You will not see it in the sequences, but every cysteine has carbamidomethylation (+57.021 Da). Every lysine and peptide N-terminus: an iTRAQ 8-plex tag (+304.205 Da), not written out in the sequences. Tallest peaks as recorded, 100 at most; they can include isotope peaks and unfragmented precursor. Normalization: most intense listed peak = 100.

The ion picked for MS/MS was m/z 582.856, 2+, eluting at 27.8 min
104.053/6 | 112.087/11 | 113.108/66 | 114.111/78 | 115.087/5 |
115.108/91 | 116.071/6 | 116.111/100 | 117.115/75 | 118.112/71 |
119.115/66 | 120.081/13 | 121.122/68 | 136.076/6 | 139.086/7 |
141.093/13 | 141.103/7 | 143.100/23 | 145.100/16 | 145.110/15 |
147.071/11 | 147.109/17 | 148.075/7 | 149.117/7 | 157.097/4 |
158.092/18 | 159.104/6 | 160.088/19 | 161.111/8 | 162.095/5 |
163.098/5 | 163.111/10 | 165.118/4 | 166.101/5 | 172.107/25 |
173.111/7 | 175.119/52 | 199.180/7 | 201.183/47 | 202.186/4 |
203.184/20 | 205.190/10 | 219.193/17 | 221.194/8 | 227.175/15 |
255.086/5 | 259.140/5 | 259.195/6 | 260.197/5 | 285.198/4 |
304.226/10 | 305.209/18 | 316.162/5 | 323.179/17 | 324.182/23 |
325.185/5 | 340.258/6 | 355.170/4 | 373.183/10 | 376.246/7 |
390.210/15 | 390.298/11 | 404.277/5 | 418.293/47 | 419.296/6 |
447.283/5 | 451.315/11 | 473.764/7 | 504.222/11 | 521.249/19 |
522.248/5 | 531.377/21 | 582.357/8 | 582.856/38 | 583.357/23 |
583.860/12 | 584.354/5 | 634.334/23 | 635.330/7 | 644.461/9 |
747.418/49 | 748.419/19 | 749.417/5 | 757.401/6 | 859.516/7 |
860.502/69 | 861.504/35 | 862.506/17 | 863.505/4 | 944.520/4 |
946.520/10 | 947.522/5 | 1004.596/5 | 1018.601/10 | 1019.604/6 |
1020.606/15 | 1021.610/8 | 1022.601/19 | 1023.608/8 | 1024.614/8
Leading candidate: ILIMGGTR (0.99)
Modified residues: only the fixed ones
Molecular formula: C44[13C]7H93N14[15N]O13S
Monoisotopic mass: 1163.7003 Da
Bonds covered: 5 of 7
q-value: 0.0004
Source protein: UDP-glucose 4-epimerase (MAE_46480, B0JUM2)
Protein positions: 3-10
Annotated peaks: 175.119 = y1; 390.210 = y4; 521.249 = y5; 634.334 = y6; 747.418 = y7; 418.293 = b1; 531.377 = b2; 644.461 = b3; 158.092 = y1-NH3; 259.140 = y2-NH3; 316.162 = y3-NH3; 373.183 = y4-NH3; 504.222 = y5-NH3; 390.298 = a1; 582.856 = parent++; 104.053 = M immonium; 112.087 = R-NH3 immonium; 113.108 = reporter ion; 114.111 = reporter ion; 115.108 = reporter ion; 116.111 = reporter ion; 117.115 = reporter ion; 118.112 = reporter ion; 119.115 = reporter ion; 121.122 = reporter ion; 419.296 = b1 isotope; 522.248 = y5 isotope; 583.357 = parent++ isotope; 583.860 = parent++ 2nd isotope; 748.419 = y7 isotope; 749.417 = y7 2nd isotope

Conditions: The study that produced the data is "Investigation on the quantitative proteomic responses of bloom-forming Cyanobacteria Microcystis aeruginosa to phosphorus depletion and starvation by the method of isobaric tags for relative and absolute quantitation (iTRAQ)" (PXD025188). Origin (species): Microcystis aeruginosa. Conditions of this sample: strain: FACHB-905; material: cells; medium: BG-11 with varied phosphorus; time: 7 days; mixed conditions: phosphorus 5.4 mg/L (2 replicates), 0.054 mg/L (3 replicates), 0 mg/L (3 replicates); fraction: SCX fraction 5. Cleavage enzyme: trypsin. The instrument in this experiment was Q Exactive HF; ions were fragmented by HCD.